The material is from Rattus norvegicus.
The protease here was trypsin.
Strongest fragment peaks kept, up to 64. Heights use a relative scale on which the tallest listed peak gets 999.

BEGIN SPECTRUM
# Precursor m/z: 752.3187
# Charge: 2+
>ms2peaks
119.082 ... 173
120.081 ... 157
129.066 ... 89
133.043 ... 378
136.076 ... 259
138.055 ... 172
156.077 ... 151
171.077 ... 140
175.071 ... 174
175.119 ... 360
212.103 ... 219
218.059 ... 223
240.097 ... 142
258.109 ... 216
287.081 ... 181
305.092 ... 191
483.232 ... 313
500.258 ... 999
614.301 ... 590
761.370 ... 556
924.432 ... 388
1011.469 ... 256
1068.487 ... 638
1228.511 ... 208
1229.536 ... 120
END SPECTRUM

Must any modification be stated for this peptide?
Yes. To report: carbamidomethylation on C4.

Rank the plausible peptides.
SSTC[Carbamidomethyl]GSYFNPNNR
ID confidence: very high
Other candidates: nothing close

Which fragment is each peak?
mz,ion
120.08,immonium F
133.04,immonium C(cam)
136.08,immonium Y
175.07,b2
175.12,y1
212.10,internal-NP
218.06,internal-C[Carbamidomethyl]G
258.11,b3-H2O
287.08,internal-C[Carbamidomethyl]GS-H2O
305.09,internal-C[Carbamidomethyl]GS
483.23,y4-NH3
500.26,y4
614.30,y5
761.37,y6
924.43,y7
1011.47,y8
1068.49,y9
1228.51,y10

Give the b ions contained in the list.
b2.

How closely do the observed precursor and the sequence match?
Calculation gives m/z 752.3177, hence an error of +1.3 ppm.